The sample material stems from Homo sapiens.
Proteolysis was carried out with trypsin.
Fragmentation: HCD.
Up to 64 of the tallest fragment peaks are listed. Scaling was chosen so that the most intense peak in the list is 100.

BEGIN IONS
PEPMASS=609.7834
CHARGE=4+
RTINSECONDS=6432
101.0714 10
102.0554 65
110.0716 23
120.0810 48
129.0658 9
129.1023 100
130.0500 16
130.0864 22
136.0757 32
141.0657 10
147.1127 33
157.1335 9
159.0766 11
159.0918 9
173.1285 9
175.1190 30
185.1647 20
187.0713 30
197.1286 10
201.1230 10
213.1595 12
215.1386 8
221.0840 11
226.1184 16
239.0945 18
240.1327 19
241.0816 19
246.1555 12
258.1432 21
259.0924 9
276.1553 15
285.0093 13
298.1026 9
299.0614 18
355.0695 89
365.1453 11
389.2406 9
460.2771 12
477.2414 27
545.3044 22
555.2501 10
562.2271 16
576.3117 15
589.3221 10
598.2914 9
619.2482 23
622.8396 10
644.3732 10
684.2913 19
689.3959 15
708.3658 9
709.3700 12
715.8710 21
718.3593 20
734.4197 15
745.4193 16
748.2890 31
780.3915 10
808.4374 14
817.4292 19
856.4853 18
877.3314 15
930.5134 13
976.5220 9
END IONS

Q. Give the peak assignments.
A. 102.0554 [Imm-E]; 129.1023 [y1-H2O]; 130.0864 [y1-NH3]; 147.1127 [y1]; 258.1432 [y2-H2O]; 276.1553 [y2]; 389.2406 [y3]; 460.2771 [y4]; 555.2501 [b5-CH4SO]; 562.2271 [b4]; 589.3221 [y5]; 619.2482 [b5]; 622.8396 [y11++]; 684.2913 [b6-CH4SO]; 715.8710 [y13++]; 718.3593 [y6]; 748.2890 [b6]; 780.3915 [y14++]; 817.4292 [y7]; 877.3314 [b7]; 930.5134 [y8]

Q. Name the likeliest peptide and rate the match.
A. M(+15.99)REEGEEEGEGEKLVEEALEK
Chance of being right: 0.99

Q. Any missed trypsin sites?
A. 2 skipped, after R2 and K13.

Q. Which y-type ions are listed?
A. y1, y2, y3, y4, y5, y6, y7, y8, y11, y13 and y14.

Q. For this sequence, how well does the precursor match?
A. The deviation from the calculated m/z of 609.7825 is +1.4 ppm.

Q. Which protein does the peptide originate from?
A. Interferon-induced protein with tetratricopeptide repeats 2 (IFIT2, P09913), residues 222 to 242.